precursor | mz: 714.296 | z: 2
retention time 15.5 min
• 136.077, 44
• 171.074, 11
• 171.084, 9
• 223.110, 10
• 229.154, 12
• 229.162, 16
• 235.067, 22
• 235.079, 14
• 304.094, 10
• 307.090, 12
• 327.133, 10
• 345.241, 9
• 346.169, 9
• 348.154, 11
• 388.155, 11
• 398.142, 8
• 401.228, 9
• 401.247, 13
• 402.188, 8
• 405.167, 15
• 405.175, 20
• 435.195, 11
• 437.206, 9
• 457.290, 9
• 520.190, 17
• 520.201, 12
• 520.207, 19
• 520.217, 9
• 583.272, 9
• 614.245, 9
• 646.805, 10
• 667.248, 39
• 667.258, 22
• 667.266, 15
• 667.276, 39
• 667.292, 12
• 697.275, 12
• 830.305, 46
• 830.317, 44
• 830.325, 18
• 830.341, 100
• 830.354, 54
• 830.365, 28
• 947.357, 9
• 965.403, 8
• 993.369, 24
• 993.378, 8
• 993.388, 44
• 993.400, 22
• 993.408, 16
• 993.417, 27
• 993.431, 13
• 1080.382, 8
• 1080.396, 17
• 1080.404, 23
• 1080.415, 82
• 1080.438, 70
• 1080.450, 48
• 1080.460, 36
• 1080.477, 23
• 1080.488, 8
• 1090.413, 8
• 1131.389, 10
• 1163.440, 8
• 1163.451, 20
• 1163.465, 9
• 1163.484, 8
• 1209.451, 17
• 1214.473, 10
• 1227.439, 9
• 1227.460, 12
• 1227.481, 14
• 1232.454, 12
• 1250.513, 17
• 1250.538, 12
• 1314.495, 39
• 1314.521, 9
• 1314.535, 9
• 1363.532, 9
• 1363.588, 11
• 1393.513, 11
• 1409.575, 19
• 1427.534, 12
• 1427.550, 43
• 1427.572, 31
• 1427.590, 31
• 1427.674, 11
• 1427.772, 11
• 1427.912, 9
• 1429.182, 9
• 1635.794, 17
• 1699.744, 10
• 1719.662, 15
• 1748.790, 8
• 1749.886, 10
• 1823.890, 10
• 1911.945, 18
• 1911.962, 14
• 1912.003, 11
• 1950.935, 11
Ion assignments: 405.175 [y3 +RDD]; 520.201 [y4 +D]; 667.266 [y5 +F]; 830.325 [y6 +Y]; 993.400 [y7 +Y]; 1080.438 [y8 +S]; 1227.460 [y9 +M(ox)]; 614.245 [y9++]; 1314.495 [y10 +S]; 348.154 [b3 +LSM(ox)]; 435.195 [b4 +S]; 1163.465 [y9-CH4SO]; 1209.451 [y9-H2O]; 1427.590 [precursor]; 136.077 [immonium Y]
Top hit: LSM(ox)SYYFDRDD
Reliability: almost certain, 99%
Modifications: oxidation on M3 | Theoretical neutral mass: 1426.5711 Da | Share of listed intensity explained: 18% | Observed mass: 1426.577 Da | Order not fixed by the main ion series: R9-D11

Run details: The sample is from Homo sapiens. Sample conditions: run type: fraction series; strain: IHW09084; material: HLA-homozygous B lymphoblastoid cells; medium: RPMI with 15% fetal bovine serum and sodium pyruvate; extract: HLA-DQ-bound peptides (SPVL3 antibody affinity eluate); fraction: RP-HPLC fraction 22. No protease was added before measurement. The spectra were recorded on TripleTOF 5600.